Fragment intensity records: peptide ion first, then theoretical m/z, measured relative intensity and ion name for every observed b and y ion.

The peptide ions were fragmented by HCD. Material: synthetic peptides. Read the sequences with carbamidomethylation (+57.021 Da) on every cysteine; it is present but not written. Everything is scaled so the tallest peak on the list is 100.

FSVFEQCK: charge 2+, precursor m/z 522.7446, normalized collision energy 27
<peaks>
147.113/3 (y1),
235.108/44 (b2),
307.143/13 (y2),
334.176/6 (b3),
356.160/3 (y5^2),
405.694/13 (y6^2),
435.202/11 (y3),
449.210/1 (y7^2),
481.245/1 (b4),
564.245/32 (y4),
711.313/100 (y5),
810.381/62 (y6),
897.413/39 (y7)
</peaks>

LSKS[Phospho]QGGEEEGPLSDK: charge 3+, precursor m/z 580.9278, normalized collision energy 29
<peaks>
147.113/13 (y1),
201.123/14 (b2),
262.140/13 (y2),
280.158/21 (y5^2),
308.669/5 (y6^2),
329.218/5 (b3),
349.172/50 (y3),
434.184/9 (b8^2),
462.256/9 (y4),
498.705/10 (b9^2),
559.309/35 (y5),
563.227/5 (b10^2),
591.737/3 (b11^2),
616.330/100 (y6),
745.373/54 (y7),
770.830/13 (y14^2),
814.346/44 (y15^2),
867.361/8 (b8),
874.415/33 (y8),
1003.458/6 (y9),
1060.479/5 (y10),
1117.501/6 (y11)
</peaks>

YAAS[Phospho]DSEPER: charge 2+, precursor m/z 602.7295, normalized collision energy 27
<peaks>
175.119/13 (y1),
235.108/100 (b2),
306.145/17 (b3),
401.214/69 (y3),
485.679/11 (y8^2),
521.198/15 (y9^2),
530.257/15 (y4),
588.170/6 (b5),
617.289/39 (y5),
732.316/21 (y6),
804.245/3 (b7),
899.314/34 (y7),
970.351/33 (y8),
1041.388/19 (y9)
</peaks>

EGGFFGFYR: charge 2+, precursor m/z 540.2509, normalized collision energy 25
<peaks>
175.119/5 (y1),
187.071/3 (b2),
244.093/5 (b3),
338.182/16 (y2),
345.174/5 (y5^2),
391.161/3 (b4),
418.708/3 (y6^2),
485.251/12 (y3),
538.230/1 (b5),
542.272/100 (y4),
689.341/59 (y5),
836.409/4 (y6),
893.430/7 (y7),
950.452/3 (y8)
</peaks>

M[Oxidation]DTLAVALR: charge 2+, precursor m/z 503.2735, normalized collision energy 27
<peaks>
175.119/10 (y1),
263.070/74 (b2),
288.203/8 (y2),
321.719/1 (y6^2),
359.240/42 (y3),
364.117/30 (b3),
458.309/49 (y4),
477.201/6 (b4),
529.346/100 (y5),
548.238/7 (b5),
642.430/58 (y6),
647.307/2 (b6),
743.477/44 (y7),
858.504/14 (y8)
</peaks>

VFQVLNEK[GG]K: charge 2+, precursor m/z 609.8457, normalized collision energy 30
<peaks>
147.113/7 (y1),
247.144/34 (b2),
373.214/3 (y5^2),
375.203/72 (b3),
389.251/26 (y2),
422.748/3 (y6^2),
474.271/16 (b4),
486.777/9 (y7^2),
518.293/16 (y3),
560.311/9 (y8^2),
587.355/3 (b5),
632.336/57 (y4),
701.398/1 (b6),
745.420/100 (y5),
830.441/2 (b7),
844.489/76 (y6),
972.547/34 (y7),
1119.616/7 (y8)
</peaks>

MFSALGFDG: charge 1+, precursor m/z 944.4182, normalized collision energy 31
<peaks>
191.066/28 (y2),
279.116/100 (b2),
338.135/34 (y3),
366.148/84 (b3),
395.156/22 (y4),
437.185/55 (b4),
508.240/44 (y5),
550.269/17 (b5),
579.277/17 (y6),
607.291/23 (b6),
666.309/3 (y7),
754.359/5 (b7),
869.386/3 (b8)
</peaks>

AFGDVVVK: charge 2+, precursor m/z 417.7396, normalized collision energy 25
<peaks>
147.113/6 (y1),
219.113/36 (b2),
246.181/10 (y2),
276.134/2 (b3),
345.250/4 (y3),
382.221/33 (y7^2),
444.318/8 (y4),
559.345/4 (y5),
616.366/100 (y6),
763.435/12 (y7)
</peaks>

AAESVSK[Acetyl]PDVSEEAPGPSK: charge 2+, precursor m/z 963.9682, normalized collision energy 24
<peaks>
272.124/2 (b3),
359.156/4 (b4),
458.225/5 (b5),
485.272/19 (y5),
545.257/3 (b6),
556.309/5 (y6),
685.352/2 (y7),
691.844/3 (y13^2),
715.362/12 (b7),
735.360/2 (y14^2),
784.894/2 (y15^2),
814.394/2 (y8),
828.410/3 (y16^2),
892.931/1 (y17^2),
901.426/7 (y9),
1000.495/2 (y10),
1115.521/2 (y11),
1212.574/100 (y12),
1382.680/8 (y13),
1442.665/4 (b14),
1469.712/26 (y14)
</peaks>

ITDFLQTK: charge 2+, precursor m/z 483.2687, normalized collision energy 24
<peaks>
147.113/2 (y1),
215.139/37 (b2),
248.160/5 (y2),
330.166/5 (b3),
376.219/5 (y3),
426.727/4 (y7^2),
477.234/3 (b4),
489.303/9 (y4),
636.372/18 (y5),
751.398/100 (y6),
852.446/80 (y7)
</peaks>

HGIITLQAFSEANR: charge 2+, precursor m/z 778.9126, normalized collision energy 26
<peaks>
175.119/16 (y1),
195.088/82 (b2),
308.172/81 (b3),
360.199/21 (y3),
421.256/77 (b4),
522.303/15 (b5),
576.274/13 (y5),
635.388/23 (b6),
723.342/34 (y6),
794.379/31 (y7),
834.483/16 (b8),
922.438/58 (y8),
1035.522/45 (y9),
1136.569/85 (y10),
1249.654/100 (y11),
1362.738/29 (y12),
1419.759/42 (y13)
</peaks>

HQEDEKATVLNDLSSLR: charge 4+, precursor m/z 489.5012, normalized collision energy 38
<peaks>
175.119/22 (y1),
266.125/14 (b2),
280.128/2 (b7^3),
288.203/7 (y2),
375.235/19 (y3),
384.170/2 (b6^2),
395.167/3 (b3),
419.688/3 (b7^2),
462.267/100 (y4),
470.212/5 (b8^2),
510.194/11 (b4),
519.746/4 (b9^2),
575.351/15 (y5),
639.237/13 (b5),
690.378/7 (y6),
690.823/3 (b12^2),
767.332/6 (b6),
804.421/4 (y7),
838.369/2 (b7)
</peaks>

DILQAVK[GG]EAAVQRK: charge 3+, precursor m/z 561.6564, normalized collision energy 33
<peaks>
147.113/2 (y1),
229.118/43 (b2),
301.193/3 (y5^2),
303.214/5 (y2),
336.711/3 (y6^2),
342.202/8 (b3),
431.272/12 (y3),
522.301/23 (y8^2),
530.341/14 (y4),
541.298/4 (b5),
571.836/27 (y9^2),
601.378/18 (y5),
607.354/76 (y10^2),
671.383/52 (y11^2),
672.415/29 (y6),
727.926/100 (y12^2),
801.458/28 (y7),
1043.596/18 (y8),
1142.664/7 (y9),
1213.701/9 (y10)
</peaks>